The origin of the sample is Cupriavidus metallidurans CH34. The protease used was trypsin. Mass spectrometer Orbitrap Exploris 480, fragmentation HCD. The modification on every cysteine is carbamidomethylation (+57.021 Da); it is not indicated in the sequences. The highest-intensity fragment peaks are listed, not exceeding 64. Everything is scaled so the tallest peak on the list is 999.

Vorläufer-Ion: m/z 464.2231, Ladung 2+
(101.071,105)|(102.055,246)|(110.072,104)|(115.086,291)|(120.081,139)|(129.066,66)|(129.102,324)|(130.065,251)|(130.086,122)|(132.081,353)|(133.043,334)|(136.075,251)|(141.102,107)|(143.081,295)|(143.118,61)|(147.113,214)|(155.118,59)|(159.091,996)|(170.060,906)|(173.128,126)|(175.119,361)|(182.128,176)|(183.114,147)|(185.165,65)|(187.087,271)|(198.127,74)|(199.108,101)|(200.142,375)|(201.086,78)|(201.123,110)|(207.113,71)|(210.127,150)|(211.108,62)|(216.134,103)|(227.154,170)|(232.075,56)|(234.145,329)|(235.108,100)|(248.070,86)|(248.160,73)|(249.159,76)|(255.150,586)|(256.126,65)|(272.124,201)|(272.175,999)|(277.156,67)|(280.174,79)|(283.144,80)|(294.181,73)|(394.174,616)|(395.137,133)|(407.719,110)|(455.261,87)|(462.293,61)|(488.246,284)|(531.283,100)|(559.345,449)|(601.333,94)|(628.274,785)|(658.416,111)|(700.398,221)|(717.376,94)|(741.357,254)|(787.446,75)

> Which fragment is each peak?
129.10 -> y(1)-H2O+; 130.09 -> y(1)-NH3+; 133.04 -> immonium C(cam); 136.08 -> immonium Y; 147.11 -> y(1)+; 159.09 -> immonium W; 216.13 -> y(2)-H2O+; 234.15 -> y(2)+; 272.18 -> a(2)+; 394.17 -> y(3)+; 395.14 -> int YAC; 628.27 -> y(5)+; 741.36 -> y(6)+

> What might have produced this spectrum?
WIYACSK
Reliability: high, 99%

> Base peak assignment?
m/z 272.175 is assigned as a(2)+, that is, the first 2 residues (WI), charge 1+, minus CO.

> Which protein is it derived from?
UDP-glucuronate decarboxylase U (Rmet_4827, Q1LDT7), residues 149 to 155 (other genes whose proteins hold it: 1).